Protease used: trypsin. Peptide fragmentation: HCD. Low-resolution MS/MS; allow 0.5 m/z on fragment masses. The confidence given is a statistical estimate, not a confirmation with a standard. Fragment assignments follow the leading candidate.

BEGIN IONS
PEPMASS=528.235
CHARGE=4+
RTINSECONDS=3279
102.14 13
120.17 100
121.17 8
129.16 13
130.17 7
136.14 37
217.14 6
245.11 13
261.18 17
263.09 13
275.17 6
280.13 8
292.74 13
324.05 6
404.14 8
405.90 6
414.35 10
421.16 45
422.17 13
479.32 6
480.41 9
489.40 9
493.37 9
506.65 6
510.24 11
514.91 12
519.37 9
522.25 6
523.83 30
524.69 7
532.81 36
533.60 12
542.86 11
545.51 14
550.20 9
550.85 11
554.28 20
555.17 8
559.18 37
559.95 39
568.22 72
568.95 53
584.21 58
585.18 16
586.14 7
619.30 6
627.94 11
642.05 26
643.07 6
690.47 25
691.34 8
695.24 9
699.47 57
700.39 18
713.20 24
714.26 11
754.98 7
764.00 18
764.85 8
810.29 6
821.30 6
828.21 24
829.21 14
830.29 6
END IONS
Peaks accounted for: 261.18 = y2, 421.16 = y3, 584.21 = y4, 292.74 = y4^2+, 713.20 = y5, 828.21 = y6, 414.35 = b3, 489.40 = b7^2+, 532.81 = b8^2+, 568.22 = b9^2+, 699.47 = b11^2+, 764.00 = b12^2+, 129.16 = y1-18, 404.14 = y3-17, 695.24 = y5-18, 810.29 = y6-18, 690.47 = b11-18^2+, 754.98 = b12-18^2+, 559.18 = b4-18 or b9-18^2+, 642.05 = b10^2+ or y15^3+, 120.17 = imm F, 136.14 = imm Y, 422.17 = y3 M+1, 585.18 = y4 M+1, 714.26 = y5 M+1, 829.21 = y6 M+1
Call: (cam)-EKVYREDSAFDEYC(cam)NK [40%] / EK(cam)VYREDSAFDEYC(cam)NK [25%] / E(cam)KVYREDSAFDEYC(cam)NK [5%] / something else [30%]
These differ only in where the modification sits.